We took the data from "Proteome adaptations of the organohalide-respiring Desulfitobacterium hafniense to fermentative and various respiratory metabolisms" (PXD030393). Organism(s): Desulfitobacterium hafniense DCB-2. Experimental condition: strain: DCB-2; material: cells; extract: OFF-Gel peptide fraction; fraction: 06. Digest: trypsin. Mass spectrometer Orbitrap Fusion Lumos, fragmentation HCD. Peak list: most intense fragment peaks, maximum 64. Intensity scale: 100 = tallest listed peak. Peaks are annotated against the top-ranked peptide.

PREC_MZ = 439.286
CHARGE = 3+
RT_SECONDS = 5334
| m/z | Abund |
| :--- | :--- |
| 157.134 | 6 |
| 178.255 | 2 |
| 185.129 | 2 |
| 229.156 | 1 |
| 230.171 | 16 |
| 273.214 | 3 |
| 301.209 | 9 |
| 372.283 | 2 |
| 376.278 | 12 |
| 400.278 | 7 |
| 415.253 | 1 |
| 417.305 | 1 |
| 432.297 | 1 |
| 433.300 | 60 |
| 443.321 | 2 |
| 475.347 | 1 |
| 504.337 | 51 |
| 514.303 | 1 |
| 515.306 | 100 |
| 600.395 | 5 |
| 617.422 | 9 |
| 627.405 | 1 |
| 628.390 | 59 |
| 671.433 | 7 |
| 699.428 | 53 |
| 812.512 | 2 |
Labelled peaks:
376.28,y1+ +K(tmt)
433.30,y2+ +G
504.34,y3+ +A
617.42,y4+ +L
301.21,b1+ +(tmt)-A
400.28,b2+ +V
515.31,b3+ +D
628.39,b4+ +L
699.43,b5+ +A
812.51,b6+ +L
600.40,y4-NH3+
671.43,y5-NH3+
273.21,a1+
372.28,a2+
157.13,internal LA-CO
185.13,internal LA
230.17,whole tag
Plausible peptides:
1) (tmt)-AVDLALAGK(tmt): 99%
Cleavages seen: 8 of 8
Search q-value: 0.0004